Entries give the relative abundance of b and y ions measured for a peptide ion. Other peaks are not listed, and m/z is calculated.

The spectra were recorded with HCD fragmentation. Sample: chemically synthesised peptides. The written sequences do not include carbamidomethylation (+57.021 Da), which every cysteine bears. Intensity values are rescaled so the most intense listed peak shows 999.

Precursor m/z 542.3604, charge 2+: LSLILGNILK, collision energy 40
147.113 | 222 y(1)
201.123 | 617 b(2)
260.197 | 359 y(2)
314.207 | 375 b(3)
373.281 | 144 y(3)
427.292 | 66 b(4)
487.324 | 107 y(4)
544.345 | 658 y(5)
657.429 | 999 y(6)
711.440 | 47 b(7)
770.513 | 462 y(7)
883.598 | 195 y(8)
970.630 | 208 y(9)

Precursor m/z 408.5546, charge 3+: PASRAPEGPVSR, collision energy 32
169.097 | 35 b(2)
175.119 | 63 y(1)
206.619 | 16 b(4)^2
229.640 | 51 y(4)^2
242.137 | 27 b(5)^2
256.129 | 3 b(3)
258.150 | 8 y(5)^2
262.151 | 44 y(2)
290.664 | 11 b(6)^2
355.185 | 15 b(7)^2
361.219 | 56 y(3)
371.198 | 23 y(7)^2
383.696 | 30 b(8)^2
406.717 | 8 y(8)^2
412.230 | 17 b(4)
432.222 | 6 b(9)^2
458.272 | 62 y(4)
481.756 | 4 b(10)^2
483.267 | 35 b(5)
484.767 | 10 y(9)^2
515.294 | 168 y(5)
528.283 | 356 y(10)^2
563.802 | 999 y(11)^2
644.336 | 34 y(6)
709.363 | 18 b(7)
741.389 | 98 y(7)
766.384 | 45 b(8)
812.426 | 57 y(8)

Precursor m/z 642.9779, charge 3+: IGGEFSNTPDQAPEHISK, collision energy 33
147.113 | 166 y(1)
171.113 | 269 b(2)
228.134 | 177 b(3)
234.145 | 330 y(2)
347.229 | 123 y(3)
355.695 | 176 y(6)^2
357.177 | 168 b(4)
391.214 | 30 y(7)^2
484.288 | 253 y(4)
504.245 | 72 b(5)
512.757 | 23 y(9)^2
561.283 | 420 y(10)^2
591.277 | 100 b(6)
611.807 | 129 y(11)^2
613.330 | 87 y(5)
668.828 | 24 y(12)^2
705.320 | 65 b(7)
710.383 | 999 y(6)
712.344 | 74 y(13)^2
781.420 | 295 y(7)
785.878 | 87 y(14)^2
806.368 | 92 b(8)
878.910 | 31 y(16)^2
907.421 | 194 y(17)^2
909.479 | 144 y(8)
1018.448 | 42 b(10)
1024.506 | 144 y(9)
1121.559 | 724 y(10)
1222.606 | 85 y(11)
1336.649 | 53 y(12)
1423.681 | 41 y(13)
1580.698 | 22 b(15)

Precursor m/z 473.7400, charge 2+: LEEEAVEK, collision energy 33
147.113 | 999 y(1)
243.134 | 405 b(2)
276.155 | 378 y(2)
375.224 | 169 y(3)
446.261 | 140 y(4)
575.304 | 241 y(5)
704.346 | 845 y(6)
833.389 | 603 y(7)

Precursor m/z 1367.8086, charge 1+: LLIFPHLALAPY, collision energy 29
227.175 | 76 b(2)
279.134 | 45 y(2)
340.259 | 102 b(3)
487.328 | 44 b(4)
534.292 | 11 y(5)
584.381 | 33 b(5)
647.376 | 9 y(6)
721.440 | 332 b(6)
784.435 | 26 y(7)
834.524 | 450 b(7)
881.488 | 175 y(8)
905.561 | 672 b(8)
1018.645 | 641 b(9)
1028.556 | 44 y(9)
1089.682 | 999 b(10)
1141.641 | 13 y(10)
1186.735 | 12 b(11)
1254.724 | 4 y(11)

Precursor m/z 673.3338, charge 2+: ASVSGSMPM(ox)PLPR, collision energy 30
159.076 | 47 b(2)
175.119 | 107 y(1)
258.145 | 83 b(3)
272.172 | 212 y(2)
345.177 | 87 b(4)
363.702 | 225 y(6)^2
482.309 | 232 y(4)
726.397 | 999 y(6)
857.437 | 171 y(7)
944.469 | 195 y(8)
1001.491 | 332 y(9)
1088.523 | 520 y(10)